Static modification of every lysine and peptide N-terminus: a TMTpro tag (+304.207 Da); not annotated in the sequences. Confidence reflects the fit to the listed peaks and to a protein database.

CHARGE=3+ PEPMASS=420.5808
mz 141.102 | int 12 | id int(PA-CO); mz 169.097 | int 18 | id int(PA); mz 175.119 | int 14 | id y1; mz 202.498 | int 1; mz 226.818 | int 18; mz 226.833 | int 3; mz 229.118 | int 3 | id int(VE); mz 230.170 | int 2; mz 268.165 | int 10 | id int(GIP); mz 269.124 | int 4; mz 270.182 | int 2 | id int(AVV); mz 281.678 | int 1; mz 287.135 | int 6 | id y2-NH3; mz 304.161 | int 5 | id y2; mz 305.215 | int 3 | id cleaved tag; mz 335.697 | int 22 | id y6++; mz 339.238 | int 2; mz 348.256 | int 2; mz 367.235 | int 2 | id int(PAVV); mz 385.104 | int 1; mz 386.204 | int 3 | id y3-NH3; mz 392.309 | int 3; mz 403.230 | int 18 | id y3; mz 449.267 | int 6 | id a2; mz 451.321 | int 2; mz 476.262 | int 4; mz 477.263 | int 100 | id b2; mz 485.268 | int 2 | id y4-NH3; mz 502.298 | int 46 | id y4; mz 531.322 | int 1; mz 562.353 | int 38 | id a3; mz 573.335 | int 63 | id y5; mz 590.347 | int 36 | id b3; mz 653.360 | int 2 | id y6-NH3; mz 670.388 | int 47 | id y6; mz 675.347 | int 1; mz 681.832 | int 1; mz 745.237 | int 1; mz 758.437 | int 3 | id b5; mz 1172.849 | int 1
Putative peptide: DGIPAVVER - near certain
Elemental formula: C49[13C]7H95N13[15N]2O17 | Calculated monoisotopic mass: 1258.7206 Da | Precursor error: -0.0 ppm | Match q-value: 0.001 | Precursor neutral mass: 1258.721 Da | Residues whose order the peaks leave open: D1-G2

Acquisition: Enzyme: trypsin. Spectra were acquired on Orbitrap Fusion Lumos.